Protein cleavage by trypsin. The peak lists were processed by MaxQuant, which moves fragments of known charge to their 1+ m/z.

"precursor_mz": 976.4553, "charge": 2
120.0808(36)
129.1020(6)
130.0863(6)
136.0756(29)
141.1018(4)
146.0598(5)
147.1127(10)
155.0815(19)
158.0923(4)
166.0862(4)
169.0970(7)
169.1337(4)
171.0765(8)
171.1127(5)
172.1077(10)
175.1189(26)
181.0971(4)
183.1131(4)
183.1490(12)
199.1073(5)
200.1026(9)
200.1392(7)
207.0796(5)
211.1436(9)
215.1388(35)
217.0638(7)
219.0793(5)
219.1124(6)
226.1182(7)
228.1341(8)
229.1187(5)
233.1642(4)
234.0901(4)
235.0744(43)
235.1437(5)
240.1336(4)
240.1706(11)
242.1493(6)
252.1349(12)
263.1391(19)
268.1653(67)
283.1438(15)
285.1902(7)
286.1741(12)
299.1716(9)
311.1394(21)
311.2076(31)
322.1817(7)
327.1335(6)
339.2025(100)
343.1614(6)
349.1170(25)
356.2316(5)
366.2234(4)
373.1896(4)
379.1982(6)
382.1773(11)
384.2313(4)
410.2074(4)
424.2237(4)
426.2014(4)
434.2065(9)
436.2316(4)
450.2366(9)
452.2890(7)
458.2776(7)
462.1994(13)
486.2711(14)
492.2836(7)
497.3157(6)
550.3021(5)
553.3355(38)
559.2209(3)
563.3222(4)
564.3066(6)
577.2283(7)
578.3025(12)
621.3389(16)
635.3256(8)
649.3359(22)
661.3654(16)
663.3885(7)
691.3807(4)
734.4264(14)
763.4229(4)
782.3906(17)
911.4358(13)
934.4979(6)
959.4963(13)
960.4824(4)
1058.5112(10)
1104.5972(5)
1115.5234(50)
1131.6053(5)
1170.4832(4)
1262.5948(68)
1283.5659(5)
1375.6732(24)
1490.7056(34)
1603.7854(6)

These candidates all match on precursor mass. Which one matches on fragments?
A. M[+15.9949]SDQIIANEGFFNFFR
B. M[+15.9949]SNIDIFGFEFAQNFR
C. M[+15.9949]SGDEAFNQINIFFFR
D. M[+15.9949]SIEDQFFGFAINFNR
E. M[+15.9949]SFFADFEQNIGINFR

Answer: B (M[+15.9949]SNIDIFGFEFAQNFR).

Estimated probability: 0.99
Identified fragments:
  120.0808 immonium F
  158.0923 y1-NH3
  171.0765 b2-CH4SO
  175.1189 y1
  207.0796 a2
  217.0638 b2-H2O
  235.0744 b2
  343.1614 int(NID)
  349.1170 b3
  434.2065 a4
  436.2316 y3
  462.1994 b4
  559.2209 b5-H2O
  577.2283 b5
  635.3256 y5
  782.3906 y6
  911.4358 y7
  1058.5112 y8
  1115.5234 y9
  1262.5948 y10
  1375.6732 y11
  1490.7056 y12
  1603.7854 y13